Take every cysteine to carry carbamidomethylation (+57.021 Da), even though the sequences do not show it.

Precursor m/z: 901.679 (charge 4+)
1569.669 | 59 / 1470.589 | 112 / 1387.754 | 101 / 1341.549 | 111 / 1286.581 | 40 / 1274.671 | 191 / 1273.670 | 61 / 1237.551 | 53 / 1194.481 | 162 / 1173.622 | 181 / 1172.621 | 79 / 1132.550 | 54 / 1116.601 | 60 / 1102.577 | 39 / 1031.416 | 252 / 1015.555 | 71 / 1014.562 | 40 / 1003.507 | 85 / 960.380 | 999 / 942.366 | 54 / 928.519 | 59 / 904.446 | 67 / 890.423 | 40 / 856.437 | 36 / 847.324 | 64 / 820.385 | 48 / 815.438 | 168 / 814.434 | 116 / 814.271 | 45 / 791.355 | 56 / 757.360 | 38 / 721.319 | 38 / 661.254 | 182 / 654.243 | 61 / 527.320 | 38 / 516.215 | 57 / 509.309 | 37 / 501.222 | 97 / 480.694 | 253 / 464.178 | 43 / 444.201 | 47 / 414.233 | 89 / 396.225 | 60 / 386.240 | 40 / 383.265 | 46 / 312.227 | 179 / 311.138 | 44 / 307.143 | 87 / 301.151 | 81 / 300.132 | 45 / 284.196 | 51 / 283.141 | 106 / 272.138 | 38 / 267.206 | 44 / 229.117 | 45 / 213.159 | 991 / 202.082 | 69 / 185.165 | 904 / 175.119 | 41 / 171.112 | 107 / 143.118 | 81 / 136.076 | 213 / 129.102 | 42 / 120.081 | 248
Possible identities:
#1 VLVASNFDSVVFDADKDVLVEFYAP(ox)WCGHCK [75%]
Measured neutral mass: 3602.687 Da
Fragment annotation:
1569.669 | 59 <y(12)> / 1470.589 | 112 <y(11)> / 1387.754 | 101 <?> / 1341.549 | 111 <y(10)> / 1286.581 | 40 <y(21)++> / 1274.671 | 191 <?> / 1273.670 | 61 <?> / 1237.551 | 53 <?> / 1194.481 | 162 <y(9)> / 1173.622 | 181 <?> / 1172.621 | 79 <?> / 1132.550 | 54 <?> / 1116.601 | 60 <?> / 1102.577 | 39 <?> / 1031.416 | 252 <y(8)> / 1015.555 | 71 <?> / 1014.562 | 40 <?> / 1003.507 | 85 <?> / 960.380 | 999 <y(7)> / 942.366 | 54 <?> / 928.519 | 59 <?> / 904.446 | 67 <?> / 890.423 | 40 <?> / 856.437 | 36 <?> / 847.324 | 64 <?> / 820.385 | 48 <?> / 815.438 | 168 <?> / 814.434 | 116 <?> / 814.271 | 45 <int(P(ox)WCGHC)> / 791.355 | 56 <?> / 757.360 | 38 <?> / 721.319 | 38 <?> / 661.254 | 182 <y(5)> / 654.243 | 61 <int(P(ox)WCGH)> / 527.320 | 38 <?> / 516.215 | 57 <y(8)++> / 509.309 | 37 <?> / 501.222 | 97 <y(4)> / 480.694 | 253 <y(7)++> / 464.178 | 43 <int(SNFD)> / 444.201 | 47 <y(3)> / 414.233 | 89 <?> / 396.225 | 60 <?> / 386.240 | 40 <?> / 383.265 | 46 <b(4)> / 312.227 | 179 <b(3)> / 311.138 | 44 <int(FY)> / 307.143 | 87 <y(2)> / 301.151 | 81 <?> / 300.132 | 45 <int(P(ox)W)> / 284.196 | 51 <int(LVA)> / 283.141 | 106 <?> / 272.138 | 38 <int(P(ox)W-CO)> / 267.206 | 44 <?> / 229.117 | 45 <int(VE)> / 213.159 | 991 <b(2)> / 202.082 | 69 <int(SN)> / 185.165 | 904 <a(2)> / 175.119 | 41 <?> / 171.112 | 107 <int(VA)> / 143.118 | 81 <int(VA-CO)> / 136.076 | 213 <imm(Y)> / 129.102 | 42 <y(1)-H2O> / 120.081 | 248 <imm(F)>

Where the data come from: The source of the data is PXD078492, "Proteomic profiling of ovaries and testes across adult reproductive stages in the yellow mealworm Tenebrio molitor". Material from Tenebrio molitor was analysed. Experimental condition: material: ovary; time: 1 days post-eclosion. Digestion: trypsin. Mass spectrometer: Q Exactive HF. Fragmentation method: HCD.